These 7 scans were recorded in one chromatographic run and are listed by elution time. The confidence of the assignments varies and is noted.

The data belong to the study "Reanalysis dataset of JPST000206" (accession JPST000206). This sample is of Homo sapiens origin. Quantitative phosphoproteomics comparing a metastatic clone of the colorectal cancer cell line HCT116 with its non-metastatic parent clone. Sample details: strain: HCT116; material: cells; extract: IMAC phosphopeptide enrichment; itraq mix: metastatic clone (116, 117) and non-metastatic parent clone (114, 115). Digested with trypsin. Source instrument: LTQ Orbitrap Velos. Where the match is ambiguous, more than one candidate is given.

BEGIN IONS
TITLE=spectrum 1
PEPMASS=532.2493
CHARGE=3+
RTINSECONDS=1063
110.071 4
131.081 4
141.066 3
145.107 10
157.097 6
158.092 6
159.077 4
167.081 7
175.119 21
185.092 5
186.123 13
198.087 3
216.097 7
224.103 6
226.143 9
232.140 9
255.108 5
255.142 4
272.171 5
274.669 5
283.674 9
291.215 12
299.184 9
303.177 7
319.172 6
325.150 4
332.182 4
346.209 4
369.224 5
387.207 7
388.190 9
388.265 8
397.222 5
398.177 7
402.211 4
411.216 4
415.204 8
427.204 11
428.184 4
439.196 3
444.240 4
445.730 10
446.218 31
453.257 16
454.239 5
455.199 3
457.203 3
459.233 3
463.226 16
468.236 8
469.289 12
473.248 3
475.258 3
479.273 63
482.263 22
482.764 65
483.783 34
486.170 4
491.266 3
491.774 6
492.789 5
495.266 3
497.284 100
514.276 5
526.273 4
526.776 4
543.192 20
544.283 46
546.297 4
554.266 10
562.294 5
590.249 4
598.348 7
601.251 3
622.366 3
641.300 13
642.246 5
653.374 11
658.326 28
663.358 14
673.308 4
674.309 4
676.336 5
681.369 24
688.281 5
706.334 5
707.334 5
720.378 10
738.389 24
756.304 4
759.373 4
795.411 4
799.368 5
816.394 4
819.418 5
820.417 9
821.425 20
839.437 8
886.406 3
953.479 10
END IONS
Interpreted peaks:
  175.12 y1
  232.14 y2
  319.17 y3
  486.17 y4
  543.19 y5
  756.30 y7
  299.18 b2
  497.28 b4
  681.37 b6
  738.39 b7
  839.44 b8
  953.48 b9
  158.09 y1-17
  388.19 y4-98
  544.28 y6-98
  658.33 y7-98
  759.37 y8-98
  816.39 y9-98
  479.27 b4-18
  663.36 b6-18
  720.38 b7-18
  821.43 b8-18
  469.29 a4
  653.37 a6
  131.08 int. GT-28
  141.07 int. GT-18
  157.10 int. VG
  159.08 int. GT
  167.08 int. PS-18
  185.09 int. PS
  198.09 int. TN-18
  216.10 int. TN
  457.20 int. PSGTN
  145.11 tag ion
Proposed peptide: [iTRAQ4plex]-PGPTPSGTNVGS[Phospho]SGR
Probability: 0.90
Alternatives: [iTRAQ4plex]-PGPTPSGTNVGSS[Phospho]GR (0.10)
Localization is not certain.
Modifications: an iTRAQ 4-plex tag on the N-terminus and phosphorylation on S12; Formula: C59[13C]3H104N20[15N]O26P; Mass error: -0.6 ppm; Intensity explained: 50%; Bond coverage: 11 of 14; From protein: Protein transport protein Sec61 subunit beta (SEC61B, P60468); Measured neutral mass: 1593.726 Da

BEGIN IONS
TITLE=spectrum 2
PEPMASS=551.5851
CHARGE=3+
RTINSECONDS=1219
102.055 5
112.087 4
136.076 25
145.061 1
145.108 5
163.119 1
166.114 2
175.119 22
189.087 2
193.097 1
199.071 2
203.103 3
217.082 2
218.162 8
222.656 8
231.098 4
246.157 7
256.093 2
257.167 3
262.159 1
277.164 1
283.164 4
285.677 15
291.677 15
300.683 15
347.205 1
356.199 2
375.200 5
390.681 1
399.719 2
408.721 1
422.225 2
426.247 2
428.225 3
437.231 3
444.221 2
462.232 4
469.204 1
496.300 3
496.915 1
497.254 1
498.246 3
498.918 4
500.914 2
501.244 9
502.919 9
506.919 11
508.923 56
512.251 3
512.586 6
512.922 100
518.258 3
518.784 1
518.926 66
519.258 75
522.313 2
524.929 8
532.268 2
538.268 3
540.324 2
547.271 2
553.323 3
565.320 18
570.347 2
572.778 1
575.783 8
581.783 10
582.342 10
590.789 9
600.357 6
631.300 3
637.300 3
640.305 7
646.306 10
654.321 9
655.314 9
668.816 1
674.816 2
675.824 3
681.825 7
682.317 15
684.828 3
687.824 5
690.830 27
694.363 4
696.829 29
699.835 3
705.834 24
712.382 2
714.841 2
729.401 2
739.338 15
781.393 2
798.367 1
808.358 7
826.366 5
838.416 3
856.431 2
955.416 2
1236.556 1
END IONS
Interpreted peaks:
  175.12 y1
  166.11 y2^2+
  222.66 y3^2+
  246.16 b1
  375.20 b2
  462.23 b3
  519.26 b4
  682.32 b5
  739.34 b6
  826.37 b7
  955.42 b8
  257.17 y4-98^2+
  600.36 y5-98
  300.68 y5-98^2+
  729.40 y6-98
  408.72 y7-98^2+
  437.23 y8-98^2+
  547.27 y10-98^2+
  590.79 y11-98^2+
  655.31 y12-98^2+
  444.22 b3-18
  501.24 b4-18
  808.36 b7-18
  690.83 b12-98^2+
  218.16 a1
  347.21 a2
  654.32 a5
  798.37 a7
  518.93 parent-98^3+
  145.06 int. SG
  189.09 int. ES-28
  199.07 int. ES-18
  217.08 int. ES
  102.06 immonium E
  112.09 immonium R-17
  136.08 immonium Y
  145.11 tag ion
Proposed peptide: [iTRAQ4plex]-TESGYGSESS[Phospho]LRR
Probability: 0.85
Alternatives: [iTRAQ4plex]-TESGYGSES[Phospho]SLRR (0.15)
Localization is not certain.
Modifications: an iTRAQ 4-plex tag on the N-terminus and phosphorylation on S10; Formula: C61[13C]3H106N20[15N]O28P; Mass error: +0.6 ppm; Intensity explained: 46%; Bond coverage: 11 of 12; From protein: Ceramide transfer protein (CERT1, Q9Y5P4); Measured neutral mass: 1651.733 Da

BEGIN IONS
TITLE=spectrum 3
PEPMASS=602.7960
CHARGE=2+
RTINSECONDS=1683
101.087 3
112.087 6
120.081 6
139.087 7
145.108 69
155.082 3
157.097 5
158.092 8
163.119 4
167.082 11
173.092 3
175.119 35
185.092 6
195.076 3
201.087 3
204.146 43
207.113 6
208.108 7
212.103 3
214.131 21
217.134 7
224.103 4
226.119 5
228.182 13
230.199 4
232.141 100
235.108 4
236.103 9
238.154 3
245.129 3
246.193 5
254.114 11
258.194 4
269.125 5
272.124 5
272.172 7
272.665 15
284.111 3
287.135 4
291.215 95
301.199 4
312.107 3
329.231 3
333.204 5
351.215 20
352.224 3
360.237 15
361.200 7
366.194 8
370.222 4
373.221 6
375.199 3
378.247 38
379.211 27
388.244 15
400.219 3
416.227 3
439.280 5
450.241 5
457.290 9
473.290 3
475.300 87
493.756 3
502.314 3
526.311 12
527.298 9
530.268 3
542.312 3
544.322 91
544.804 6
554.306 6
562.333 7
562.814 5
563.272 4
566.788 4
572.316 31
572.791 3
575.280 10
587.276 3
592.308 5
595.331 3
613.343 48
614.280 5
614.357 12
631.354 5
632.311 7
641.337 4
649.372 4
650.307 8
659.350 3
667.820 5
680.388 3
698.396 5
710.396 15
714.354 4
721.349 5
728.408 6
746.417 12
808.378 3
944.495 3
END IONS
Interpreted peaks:
  291.22 y1
  378.25 y2
  475.30 y3
  232.14 b1
  379.21 b2
  360.24 y2-18
  457.29 y3-18
  544.32 y4-98
  272.67 y4-98^2+
  631.35 y5-98
  728.41 y6-98
  808.38 y6-18
  361.20 b2-18
  632.31 b5-98
  204.15 a1
  351.22 a2
  157.10 int. PS-28
  167.08 int. PS-18
  185.09 int. PS
  217.13 int. FP-28
  245.13 int. FP
  120.08 immonium F
  145.11 tag ion
  352.22 a2 isotope
Proposed peptide: [iTRAQ4plex]-SFPSS[Phospho]PSK[iTRAQ4plex]
Probability: 0.95
Modifications: an iTRAQ 4-plex tag on the N-terminus, phosphorylation on S5 and an iTRAQ 4-plex tag on K8; Formula: C45[13C]6H82N11[15N]2O18P; Mass error: -0.5 ppm; Intensity explained: 56%; Bond coverage: 5 of 7; From protein: Histone-lysine N-methyltransferase EHMT2 (EHMT2, Q96KQ7); Measured neutral mass: 1203.577 Da

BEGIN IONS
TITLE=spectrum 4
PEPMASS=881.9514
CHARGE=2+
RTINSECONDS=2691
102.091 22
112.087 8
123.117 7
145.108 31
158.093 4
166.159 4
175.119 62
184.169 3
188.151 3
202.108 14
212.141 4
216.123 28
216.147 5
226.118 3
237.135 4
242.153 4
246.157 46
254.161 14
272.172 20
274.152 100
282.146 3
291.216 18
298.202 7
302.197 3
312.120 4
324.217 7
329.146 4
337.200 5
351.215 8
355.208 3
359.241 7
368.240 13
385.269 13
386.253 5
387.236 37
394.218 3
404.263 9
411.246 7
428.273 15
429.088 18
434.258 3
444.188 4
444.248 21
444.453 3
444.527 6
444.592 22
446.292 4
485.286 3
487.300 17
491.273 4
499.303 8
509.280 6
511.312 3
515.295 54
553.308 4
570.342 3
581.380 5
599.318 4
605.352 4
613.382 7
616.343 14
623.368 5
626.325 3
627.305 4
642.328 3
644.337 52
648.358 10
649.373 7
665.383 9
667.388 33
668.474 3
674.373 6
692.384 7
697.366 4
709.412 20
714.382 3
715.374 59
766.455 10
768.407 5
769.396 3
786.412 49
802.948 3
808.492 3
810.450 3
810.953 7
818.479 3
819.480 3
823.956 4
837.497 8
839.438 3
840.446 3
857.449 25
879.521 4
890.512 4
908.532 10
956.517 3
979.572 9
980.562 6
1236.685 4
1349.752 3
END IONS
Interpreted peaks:
  175.12 y1
  428.27 y3
  274.15 b1
  387.24 b2
  515.30 b3
  644.34 b4
  715.37 b5
  786.41 b6
  857.45 b7
  956.52 b8
  158.09 y1-17
  411.25 y3-17
  511.31 y4-98
  709.41 y6-98
  879.52 y8-98
  626.33 b4-18
  627.31 b4-17
  697.37 b5-18
  768.41 b6-18
  839.44 b7-18
  246.16 a1
  359.24 a2
  487.30 a3
  616.34 a4
  242.15 int. LQ
  254.16 int. PR
  329.15 int. QEA
  112.09 immonium R-17
  145.11 tag ion
  840.45 b7-18 isotope
Proposed peptide: [iTRAQ4plex]-ELQEAAAVPTT[Phospho]PRR
Probability: 0.95
Alternatives: [iTRAQ4plex]-ELQEAAAVPT[Phospho]TPRR (0.05)
Localization is not certain.
Modifications: an iTRAQ 4-plex tag on the N-terminus and phosphorylation on T11; Formula: C69[13C]3H124N22[15N]O26P; Mass error: -0.8 ppm; Intensity explained: 56%; Bond coverage: 10 of 13; From protein: Msx2-interacting protein (SPEN, Q96T58); Measured neutral mass: 1761.888 Da

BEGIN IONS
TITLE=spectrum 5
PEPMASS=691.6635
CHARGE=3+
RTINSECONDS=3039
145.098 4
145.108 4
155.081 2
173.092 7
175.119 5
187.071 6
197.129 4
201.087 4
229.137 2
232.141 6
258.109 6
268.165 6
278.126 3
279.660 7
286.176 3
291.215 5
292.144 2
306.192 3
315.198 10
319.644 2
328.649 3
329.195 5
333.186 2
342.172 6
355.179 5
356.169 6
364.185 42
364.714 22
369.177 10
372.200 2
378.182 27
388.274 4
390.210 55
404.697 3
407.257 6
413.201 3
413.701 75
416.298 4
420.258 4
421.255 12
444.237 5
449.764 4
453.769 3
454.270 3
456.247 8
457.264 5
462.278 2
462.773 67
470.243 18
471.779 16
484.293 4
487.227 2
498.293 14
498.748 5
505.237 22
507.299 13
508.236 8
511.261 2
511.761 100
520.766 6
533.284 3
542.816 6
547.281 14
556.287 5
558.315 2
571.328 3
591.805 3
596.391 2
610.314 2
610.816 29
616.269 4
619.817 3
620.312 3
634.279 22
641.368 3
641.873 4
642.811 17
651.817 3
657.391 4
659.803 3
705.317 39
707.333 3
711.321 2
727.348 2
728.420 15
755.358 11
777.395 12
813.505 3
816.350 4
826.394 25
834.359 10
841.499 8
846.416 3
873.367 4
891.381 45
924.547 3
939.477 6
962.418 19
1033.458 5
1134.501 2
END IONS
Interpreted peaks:
  175.12 y1
  333.19 y3
  390.21 y4
  505.24 y5
  634.28 y6
  705.32 y7
  834.36 y8
  891.38 y9
  962.42 y10
  1033.46 y11
  1134.50 y12
  232.14 b1
  278.13 b3^2+
  328.65 b4^2+
  755.36 b5
  378.18 b5^2+
  826.39 b6
  413.70 b6^2+
  939.48 b7
  470.24 b7^2+
  520.77 b8^2+
  556.29 b9^2+
  591.81 b10^2+
  620.31 b11^2+
  372.20 y4-18
  487.23 y5-18
  616.27 y6-18
  816.35 y8-18
  873.37 y9-18
  457.26 b3-98
  229.14 b3-98^2+
  558.32 b4-98
  279.66 b4-98^2+
  319.64 b4-18^2+
  329.20 b5-98^2+
  369.18 b5-18^2+
  728.42 b6-98
  364.71 b6-98^2+
  404.70 b6-18^2+
  841.50 b7-98
  421.26 b7-98^2+
  471.78 b8-98^2+
  511.76 b8-18^2+
  507.30 b9-98^2+
  547.28 b9-18^2+
  542.82 b10-98^2+
  571.33 b11-98^2+
  145.10 int. TA-28
  155.08 int. TA-18
  173.09 int. TA
  187.07 int. GE
  201.09 int. EA
  258.11 int. AGE
  268.17 int. ALT-18
  286.18 int. ALT
  145.11 tag ion
Proposed peptide: [iTRAQ4plex]-SRS[Phospho]TVALTAAGEAEDGTGR
Probability: 0.70
Alternatives: [iTRAQ4plex]-S[Phospho]RSTVALTAAGEAEDGTGR (0.25)
Localization is not certain.
From protein: Protein Shroom2 (SHROOM2, Q13796); Measured neutral mass: 2071.969 Da

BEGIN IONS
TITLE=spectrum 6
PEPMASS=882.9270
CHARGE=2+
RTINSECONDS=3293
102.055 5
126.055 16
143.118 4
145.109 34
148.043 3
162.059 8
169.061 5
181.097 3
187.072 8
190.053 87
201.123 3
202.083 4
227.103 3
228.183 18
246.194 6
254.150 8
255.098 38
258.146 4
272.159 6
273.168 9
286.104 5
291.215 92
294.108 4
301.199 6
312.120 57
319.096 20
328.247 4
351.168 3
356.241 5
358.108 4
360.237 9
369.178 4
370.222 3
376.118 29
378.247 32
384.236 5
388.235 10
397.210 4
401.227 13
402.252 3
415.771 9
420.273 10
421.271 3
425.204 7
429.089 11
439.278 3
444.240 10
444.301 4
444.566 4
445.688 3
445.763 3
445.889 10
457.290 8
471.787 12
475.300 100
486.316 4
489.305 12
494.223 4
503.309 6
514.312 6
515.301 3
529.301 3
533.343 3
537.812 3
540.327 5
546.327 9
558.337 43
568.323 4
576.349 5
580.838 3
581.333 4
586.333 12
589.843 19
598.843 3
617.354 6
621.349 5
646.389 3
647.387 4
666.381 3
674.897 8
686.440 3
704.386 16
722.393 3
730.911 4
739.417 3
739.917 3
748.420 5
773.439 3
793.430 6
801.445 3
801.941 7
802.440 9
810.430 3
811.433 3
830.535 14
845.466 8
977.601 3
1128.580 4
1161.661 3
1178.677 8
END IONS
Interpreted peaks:
  291.22 y1
  378.25 y2
  475.30 y3
  190.05 b1
  319.10 b2
  376.12 b3
  360.24 y2-18
  457.29 y3-18
  558.34 y4-98
  830.54 y5-98
  977.60 y6-98
  489.31 y6-98^2+
  546.33 y7-98^2+
  1178.68 y8-98
  589.84 y8-98^2+
  646.39 y9-98^2+
  674.90 y10-98^2+
  739.42 y11-98^2+
  255.10 b2-64
  312.12 b3-64
  358.11 b3-18
  425.20 b4-64
  162.06 a1
  169.06 int. EG-18
  187.07 int. EG
  201.12 int. IS
  202.08 int. SN
  258.15 int. GIS
  420.27 int. FK[iTRAQ4plex]
  621.35 int. SNFK[iTRAQ4plex]
  102.06 immonium E
  145.11 tag ion
  421.27 int. FK[iTRAQ4plex] isotope
  739.92 y11-98^2+ isotope
Proposed peptide: [Acetyl]-M[Oxidation]EGISNFK[iTRAQ4plex]T[Phospho]PSK[iTRAQ4plex]
Probability: 0.99
Modifications: acetylation on the N-terminus, oxidation on M1, an iTRAQ 4-plex tag on K8, phosphorylation on T9 and an iTRAQ 4-plex tag on K12; Formula: C68[13C]6H122N17[15N]2O26PS; Mass error: -0.8 ppm; Intensity explained: 65%; Bond coverage: 6 of 11; From protein: Lymphokine-activated killer T-cell-originated protein kinase (PBK, Q96KB5); Measured neutral mass: 1763.839 Da

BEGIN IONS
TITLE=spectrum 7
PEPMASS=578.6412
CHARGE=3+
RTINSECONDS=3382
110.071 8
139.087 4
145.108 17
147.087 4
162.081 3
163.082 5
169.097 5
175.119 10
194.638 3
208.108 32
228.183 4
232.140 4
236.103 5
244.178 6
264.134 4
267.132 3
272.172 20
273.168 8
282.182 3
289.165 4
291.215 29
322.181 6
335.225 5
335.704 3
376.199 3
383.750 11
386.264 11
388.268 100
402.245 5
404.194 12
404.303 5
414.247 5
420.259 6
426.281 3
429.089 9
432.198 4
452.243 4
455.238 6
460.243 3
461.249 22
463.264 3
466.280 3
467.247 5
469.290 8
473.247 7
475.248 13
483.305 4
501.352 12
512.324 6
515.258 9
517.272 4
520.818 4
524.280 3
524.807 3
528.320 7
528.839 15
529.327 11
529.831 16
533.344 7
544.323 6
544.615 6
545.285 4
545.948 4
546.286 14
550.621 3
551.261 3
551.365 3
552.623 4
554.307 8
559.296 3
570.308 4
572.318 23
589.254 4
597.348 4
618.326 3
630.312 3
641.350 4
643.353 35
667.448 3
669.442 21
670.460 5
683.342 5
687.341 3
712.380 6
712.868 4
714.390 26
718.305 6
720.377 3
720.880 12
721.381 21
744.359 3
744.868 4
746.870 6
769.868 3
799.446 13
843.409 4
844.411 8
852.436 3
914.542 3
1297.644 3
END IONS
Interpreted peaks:
  291.22 y1
  388.27 y2
  194.64 y2^2+
  501.35 y3
  669.44 y5
  335.23 y5^2+
  383.75 y6^2+
  467.25 y7^2+
  546.29 y9^2+
  289.17 b2
  473.25 b4
  572.32 b5
  643.35 b6
  714.39 b7
  455.24 b4-18
  554.31 b5-18
  544.32 a5
  282.18 int. PAI
  145.11 tag ion
Proposed peptide: [iTRAQ4plex]-GSPSVAASS[Phospho]PPAIPK[iTRAQ4plex]
Probability: 0.90
Alternatives: [iTRAQ4plex]-GSPSVAAS[Phospho]SPPAIPK[iTRAQ4plex] (0.10)
Localization is not certain.
Modifications: an iTRAQ 4-plex tag on the N-terminus, phosphorylation on S9 and an iTRAQ 4-plex tag on K15; Formula: C68[13C]6H125N18[15N]2O25P; Mass error: +0.8 ppm; Intensity explained: 40%; Bond coverage: 11 of 14; From protein: Zinc finger protein 592 (ZNF592, Q92610); Measured neutral mass: 1732.902 Da